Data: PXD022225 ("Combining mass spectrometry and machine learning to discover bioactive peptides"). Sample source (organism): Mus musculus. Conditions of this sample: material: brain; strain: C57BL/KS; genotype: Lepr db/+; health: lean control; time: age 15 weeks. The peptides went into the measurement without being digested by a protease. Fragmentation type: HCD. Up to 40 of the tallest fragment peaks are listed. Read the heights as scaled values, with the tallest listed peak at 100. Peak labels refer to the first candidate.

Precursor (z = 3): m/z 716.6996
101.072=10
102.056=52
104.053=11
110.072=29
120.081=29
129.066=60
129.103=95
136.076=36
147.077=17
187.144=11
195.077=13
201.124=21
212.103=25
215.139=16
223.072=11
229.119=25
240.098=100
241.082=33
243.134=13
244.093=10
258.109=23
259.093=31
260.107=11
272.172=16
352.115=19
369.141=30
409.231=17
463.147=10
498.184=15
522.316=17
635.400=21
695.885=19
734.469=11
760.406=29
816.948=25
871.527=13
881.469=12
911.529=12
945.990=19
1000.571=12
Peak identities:
272.17  y2 +RP
409.23  y3 +H
522.32  y4 +L
635.40  y5 +L
734.47  y6 +V
871.53  y7 +H
1000.57  y8 +E
695.89  y11^2 +NYI
760.41  y12^2 +E
816.95  y13^2 +L
881.47  y14^2 +E
945.99  y15^2 +E
258.11  b2 +EQ
240.10  b2-H2O
241.08  b2-NH3
369.14  b3-H2O
498.18  b4-H2O
102.06  a1
215.14  EL-CO internal
243.13  EL internal
244.09  EN internal
259.09  EE internal
101.07  imm. Q
110.07  imm. H
136.08  imm. Y
Sequence: EQEELENYIEHVLLHRP, 0.99
Mods: none
Molecular formula: C95H146N26O31
Calculated monoisotopic mass: 2147.0647 Da
Precursor error: +5.7 ppm
Intensity explained: 62%
Bond coverage: 12 of 16
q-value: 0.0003
Source protein: Neurosecretory protein VGF (Vgf, Q0VGU4)
Species: Mus musculus
Measured neutral mass: 2147.077 Da
Residues whose order the peaks leave open: E1-Q2, N7-I9, R16-P17